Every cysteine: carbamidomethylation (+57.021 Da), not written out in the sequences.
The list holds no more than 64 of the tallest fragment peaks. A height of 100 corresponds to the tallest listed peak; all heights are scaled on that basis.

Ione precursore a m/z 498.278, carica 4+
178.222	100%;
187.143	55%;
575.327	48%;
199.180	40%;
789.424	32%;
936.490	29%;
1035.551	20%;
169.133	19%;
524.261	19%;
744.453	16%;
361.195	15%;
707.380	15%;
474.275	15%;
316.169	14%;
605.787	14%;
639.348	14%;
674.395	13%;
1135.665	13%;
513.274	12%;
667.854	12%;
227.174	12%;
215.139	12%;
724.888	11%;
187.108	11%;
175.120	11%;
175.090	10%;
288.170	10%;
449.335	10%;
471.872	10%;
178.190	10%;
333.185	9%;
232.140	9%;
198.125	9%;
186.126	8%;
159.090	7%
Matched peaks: 175.120 -> y1+; 232.140 -> y2+; 474.275 -> y3+; 575.327 -> y4+; 288.170 -> y4++; 674.395 -> y5+; 789.424 -> y6+; 936.490 -> y7+; 1035.551 -> y8+; 639.348 -> y9++; 667.854 -> y10++; 724.888 -> y11++; 227.174 -> b2+; 199.180 -> a2+; 316.169 -> internal-LMA; 513.274 -> internal-NGK(gg)V
Candidate: ILMAINGK(gg)VFDVTK(gg)GR
Assignment confidence: 85%
Competing matches: another sequence or form (15%)
Formula: C87H148N26O25S
Calculated monoisotopic mass: 1989.0830 Da
Intensity explained: 45%
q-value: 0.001
Taxon: Homo sapiens
Measured neutral mass: 1989.083 Da

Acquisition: Sample source (organism): Homo sapiens. HEK293T lysates trypsin-digested; K-ε-GG ubiquitin remnant peptides enriched (PTMScan kit); EASY-nLC 1200 C18 120-min gradient; Orbitrap Fusion Lumos DDA, HCD 30%. Sample conditions: strain: HEK293T; material: cells; genotype: mysterin ATPase mutant (K2426A/K2775A) overexpression; extract: K-ε-GG ubiquitin remnant peptide enrichment. Proteolytic enzyme: trypsin. The instrument in this experiment was Orbitrap Fusion Lumos; ions were fragmented by HCD.